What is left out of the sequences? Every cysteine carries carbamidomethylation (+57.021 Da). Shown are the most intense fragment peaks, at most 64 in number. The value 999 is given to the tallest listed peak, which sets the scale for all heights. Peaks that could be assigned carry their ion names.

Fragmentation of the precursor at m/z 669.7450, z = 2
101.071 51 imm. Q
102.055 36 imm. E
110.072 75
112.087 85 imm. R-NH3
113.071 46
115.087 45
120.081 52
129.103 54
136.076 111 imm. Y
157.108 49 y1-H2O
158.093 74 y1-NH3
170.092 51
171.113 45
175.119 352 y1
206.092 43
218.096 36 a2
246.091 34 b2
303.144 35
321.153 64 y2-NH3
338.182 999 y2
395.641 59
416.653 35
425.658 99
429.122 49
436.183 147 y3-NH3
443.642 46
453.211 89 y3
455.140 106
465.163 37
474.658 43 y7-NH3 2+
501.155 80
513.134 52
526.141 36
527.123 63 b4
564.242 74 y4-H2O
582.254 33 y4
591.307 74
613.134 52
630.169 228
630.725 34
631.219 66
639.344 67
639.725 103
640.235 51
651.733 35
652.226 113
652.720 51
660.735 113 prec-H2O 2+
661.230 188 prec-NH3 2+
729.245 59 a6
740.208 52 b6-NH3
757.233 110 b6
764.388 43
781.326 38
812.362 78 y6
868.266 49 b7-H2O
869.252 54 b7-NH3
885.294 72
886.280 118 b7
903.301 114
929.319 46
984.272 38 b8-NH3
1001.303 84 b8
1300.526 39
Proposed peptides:
* NMQDMVEDYR, carrying a potassium ion in place of a proton (+37.956 Da) at an undetermined site, 90%
Source protein: Keratin, type II cytoskeletal 1 (KRT1, P04264)
Position in protein: 258-267
Observed mass: 1337.475 Da

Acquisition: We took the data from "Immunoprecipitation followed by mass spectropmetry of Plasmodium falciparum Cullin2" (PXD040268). Organism of origin: Plasmodium falciparum 3D7. Recorded for this sample: material: asexual blood-stage parasites (saponin-isolated); extract: anti-HA immunoprecipitate. The digestion used trypsin. Spectra from Q Exactive HF, fragmentation method HCD.